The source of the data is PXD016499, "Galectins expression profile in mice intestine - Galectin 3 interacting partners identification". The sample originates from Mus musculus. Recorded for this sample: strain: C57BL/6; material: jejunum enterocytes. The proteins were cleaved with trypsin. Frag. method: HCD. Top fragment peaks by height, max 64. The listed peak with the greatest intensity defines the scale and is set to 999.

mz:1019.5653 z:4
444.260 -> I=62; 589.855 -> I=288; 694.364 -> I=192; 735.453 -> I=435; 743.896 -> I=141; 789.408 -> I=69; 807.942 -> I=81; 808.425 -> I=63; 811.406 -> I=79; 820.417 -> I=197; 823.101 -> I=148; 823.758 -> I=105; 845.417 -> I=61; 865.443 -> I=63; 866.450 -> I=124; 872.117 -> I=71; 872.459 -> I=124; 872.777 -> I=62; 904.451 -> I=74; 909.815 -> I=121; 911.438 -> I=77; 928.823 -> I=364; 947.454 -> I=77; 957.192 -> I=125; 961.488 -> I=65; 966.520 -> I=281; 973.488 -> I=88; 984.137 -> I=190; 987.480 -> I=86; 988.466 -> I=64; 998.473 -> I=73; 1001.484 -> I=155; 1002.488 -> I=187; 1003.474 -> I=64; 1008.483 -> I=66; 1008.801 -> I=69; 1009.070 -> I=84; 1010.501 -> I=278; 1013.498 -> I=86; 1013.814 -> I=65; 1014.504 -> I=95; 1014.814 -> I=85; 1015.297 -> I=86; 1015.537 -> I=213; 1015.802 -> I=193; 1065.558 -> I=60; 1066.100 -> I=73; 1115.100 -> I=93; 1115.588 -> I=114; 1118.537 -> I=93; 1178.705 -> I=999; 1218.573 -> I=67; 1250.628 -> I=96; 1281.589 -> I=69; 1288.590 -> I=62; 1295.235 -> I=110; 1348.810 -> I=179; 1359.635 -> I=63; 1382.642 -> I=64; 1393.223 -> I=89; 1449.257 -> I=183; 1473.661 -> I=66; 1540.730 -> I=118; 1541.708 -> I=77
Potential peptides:
1. NTHTGQVRGSLVHVKDTDIAVHTFLGIPFAKPPVGPLR, probable, 90%
Mods: none
Calculated monoisotopic mass: 4074.2279 Da
Precursor error: +1.0 ppm
Matched intensity: 49%
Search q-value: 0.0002
Neutral mass: 4074.232 Da
Peak assignments:
ion	m/z
y11	1178.705
y7	735.453
b26^3	928.823
y11^2	589.855
b27^3	966.520
b13^2	694.364
b27^2	1449.257
y13	1348.810
b23^3	823.101
b14^2	743.896
b24^3+i	872.459
b25^3	909.815
y24^2	1295.235
b21^2	1115.100
b18^2	973.488
precursor-NH3^4	1015.297
b15^2	807.942
b24^3	872.117
b22^3	789.408
internal PFAK	444.260
b20^2	1065.558